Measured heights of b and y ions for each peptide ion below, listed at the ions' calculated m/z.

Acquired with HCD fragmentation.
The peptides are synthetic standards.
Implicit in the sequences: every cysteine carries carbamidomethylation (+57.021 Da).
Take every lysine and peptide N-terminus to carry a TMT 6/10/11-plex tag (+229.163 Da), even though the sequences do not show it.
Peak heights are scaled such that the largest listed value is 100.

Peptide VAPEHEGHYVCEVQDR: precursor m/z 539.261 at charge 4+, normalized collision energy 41
mz[543.780] = 100.0 b8++
mz[400.276] = 97.0 b2
mz[806.346] = 95.0 y6
mz[175.119] = 74.0 y1
mz[475.251] = 67.0 b7++
mz[626.371] = 67.0 b4
mz[517.273] = 55.0 y4
mz[382.219] = 47.0 b5++
mz[446.740] = 46.0 b6++
mz[418.204] = 40.0 y3
mz[949.494] = 38.0 b7
mz[646.315] = 36.0 y5
mz[329.239] = 33.0 b1
mz[625.312] = 25.0 b9++
mz[892.473] = 25.0 b6
mz[905.415] = 24.0 y7
mz[763.430] = 21.0 b5
mz[290.146] = 13.0 y2
mz[1068.478] = 12.0 y8
mz[362.856] = 11.0 b8+++
mz[674.846] = 9.0 b10++
mz[497.328] = 4.0 b3
mz[1262.558] = 4.0 y10
mz[403.677] = 2.0 y6++
mz[417.210] = 2.0 b9+++
mz[764.833] = 2.0 y12++
mz[754.861] = 1.0 b11++
mz[819.383] = 1.0 b12++
mz[1205.537] = 1.0 y9
mz[1391.601] = 1.0 y11

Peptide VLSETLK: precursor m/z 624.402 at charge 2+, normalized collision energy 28
mz[329.239] = 100.0 b1
mz[919.566] = 50.0 y6
mz[376.276] = 44.0 y1
mz[442.323] = 44.0 b2
mz[806.482] = 38.0 y5
mz[590.407] = 31.0 y3
mz[658.397] = 25.0 b4
mz[489.360] = 16.0 y2
mz[529.355] = 15.0 b3
mz[759.445] = 13.0 b5
mz[719.450] = 12.0 y4
mz[872.529] = 12.0 b6

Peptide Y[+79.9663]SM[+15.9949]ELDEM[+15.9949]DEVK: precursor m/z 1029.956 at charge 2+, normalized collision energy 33
mz[376.276] = 100.0 y1
mz[604.387] = 84.0 y3
mz[475.344] = 42.0 y2
mz[473.200] = 40.0 b1
mz[1064.421] = 34.0 b6
mz[995.492] = 31.0 y6
mz[719.414] = 18.0 y4
mz[560.232] = 15.0 b2
mz[836.310] = 13.0 b4
mz[1110.519] = 11.0 y7
mz[866.449] = 8.0 y5
mz[1193.464] = 8.0 b7
mz[1455.526] = 8.0 b9
mz[707.267] = 6.0 b3
mz[1223.603] = 6.0 y8
mz[1352.645] = 4.0 y9
mz[1683.637] = 4.0 b11
mz[1584.568] = 3.0 b10
mz[1586.713] = 3.0 y11

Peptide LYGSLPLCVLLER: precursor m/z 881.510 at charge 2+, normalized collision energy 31
mz[1419.766] = 100.0 y12
mz[343.254] = 89.0 b1
mz[999.566] = 83.0 y8
mz[763.455] = 76.0 b5
mz[1256.703] = 55.0 y11
mz[175.119] = 47.0 y1
mz[506.318] = 41.0 b2
mz[650.371] = 41.0 b4
mz[1587.902] = 25.0 b12
mz[1112.650] = 18.0 y9
mz[1232.691] = 17.0 b9
mz[1133.623] = 16.0 b8
mz[563.339] = 15.0 b3
mz[1199.682] = 15.0 y10
mz[1345.775] = 15.0 b10
mz[973.592] = 14.0 b7
mz[860.508] = 8.0 b6
mz[1458.859] = 7.0 b11
mz[530.330] = 6.0 y4
mz[304.162] = 3.0 y2
mz[417.246] = 3.0 y3
mz[500.286] = 2.0 y8++
mz[629.398] = 2.0 y5
mz[789.429] = 2.0 y6